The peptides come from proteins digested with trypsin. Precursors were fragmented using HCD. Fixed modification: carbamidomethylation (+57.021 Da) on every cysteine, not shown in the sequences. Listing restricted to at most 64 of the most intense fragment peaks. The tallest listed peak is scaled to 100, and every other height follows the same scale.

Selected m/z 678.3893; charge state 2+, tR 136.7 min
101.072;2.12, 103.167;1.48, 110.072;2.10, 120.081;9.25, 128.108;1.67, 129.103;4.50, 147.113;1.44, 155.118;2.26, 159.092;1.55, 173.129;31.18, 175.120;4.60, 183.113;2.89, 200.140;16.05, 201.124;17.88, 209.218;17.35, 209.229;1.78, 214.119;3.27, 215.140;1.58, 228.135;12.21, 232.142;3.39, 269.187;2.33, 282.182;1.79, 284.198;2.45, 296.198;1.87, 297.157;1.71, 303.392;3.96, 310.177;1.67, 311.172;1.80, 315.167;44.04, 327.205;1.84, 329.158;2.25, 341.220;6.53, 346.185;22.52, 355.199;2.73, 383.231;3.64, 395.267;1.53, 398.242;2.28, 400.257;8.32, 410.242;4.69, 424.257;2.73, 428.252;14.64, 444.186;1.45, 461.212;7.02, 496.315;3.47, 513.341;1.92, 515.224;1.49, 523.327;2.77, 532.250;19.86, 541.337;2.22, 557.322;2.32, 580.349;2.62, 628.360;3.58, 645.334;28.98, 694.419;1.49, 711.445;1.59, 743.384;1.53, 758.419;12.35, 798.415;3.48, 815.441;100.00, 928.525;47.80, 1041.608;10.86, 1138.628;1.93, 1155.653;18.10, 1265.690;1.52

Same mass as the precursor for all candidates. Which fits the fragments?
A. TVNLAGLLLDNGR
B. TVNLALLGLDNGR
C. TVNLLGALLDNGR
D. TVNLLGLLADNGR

It's D: TVNLLGLLADNGR.

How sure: very high
Matched peaks: 173.13: a2; 175.12: y1; 183.11: b2-H2O; 200.14: internal-NL-CO; 201.12: b2; 214.12: internal-VN; 228.14: internal-NL; 232.14: y2; 284.20: internal-LLG; 297.16: b3-H2O; 315.17: b3; 327.21: internal-VNL; 329.16: y3-NH3; 341.22: internal-NLL; 346.19: y3; 398.24: internal-NLLG; 400.26: a4; 410.24: b4-H2O; 428.25: b4; 444.19: y4-NH3; 461.21: y4; 513.34: a5; 515.22: y5-NH3; 523.33: b5-H2O; 532.25: y5; 541.34: b5; 580.35: b6-H2O; 645.33: y6; 694.42: b7-NH3; 711.45: b7; 758.42: y7; 798.42: y8-NH3; 815.44: y8; 928.53: y9; 1041.61: y10; 1138.63: y11-NH3; 1155.65: y11